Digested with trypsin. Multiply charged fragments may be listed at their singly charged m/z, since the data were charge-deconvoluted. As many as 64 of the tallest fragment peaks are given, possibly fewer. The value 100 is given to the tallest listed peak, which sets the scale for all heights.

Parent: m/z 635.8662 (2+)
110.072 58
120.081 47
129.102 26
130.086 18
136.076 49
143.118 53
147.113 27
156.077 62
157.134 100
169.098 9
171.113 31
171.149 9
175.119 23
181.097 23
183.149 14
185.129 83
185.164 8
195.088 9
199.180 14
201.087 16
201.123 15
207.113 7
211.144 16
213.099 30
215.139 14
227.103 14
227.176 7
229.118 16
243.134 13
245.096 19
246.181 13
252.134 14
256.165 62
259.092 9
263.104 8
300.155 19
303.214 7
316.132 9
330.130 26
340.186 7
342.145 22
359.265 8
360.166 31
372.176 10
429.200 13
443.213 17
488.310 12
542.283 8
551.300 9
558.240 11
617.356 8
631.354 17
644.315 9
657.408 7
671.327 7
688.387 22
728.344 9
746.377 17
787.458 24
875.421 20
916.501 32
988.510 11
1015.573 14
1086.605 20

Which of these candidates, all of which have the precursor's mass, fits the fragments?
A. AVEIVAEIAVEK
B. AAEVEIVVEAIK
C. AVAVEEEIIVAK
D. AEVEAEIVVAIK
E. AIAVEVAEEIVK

(E)
Totals of matched b and y ions: 4 for A, 1 for B, 3 for C, 4 for D and 12 for E.

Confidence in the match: 99%
Annotated peaks: 129.102 = y1-H2O+ | 130.086 = y1-NH3+ | 147.113 = y1+ | 157.134 = a2+ | 185.129 = b2+ | 246.181 = y2+ | 256.165 = b3+ | 300.155 = int(AVE) | 330.130 = int(AEE) | 359.265 = y3+ | 372.176 = int(EEI) | 429.200 = int(EVAE) | 443.213 = int(AEEI) | 488.310 = y4+ | 617.356 = y5+ | 688.387 = y6+ | 787.458 = y7+ | 916.501 = y8+ | 1015.573 = y9+ | 1086.605 = y10+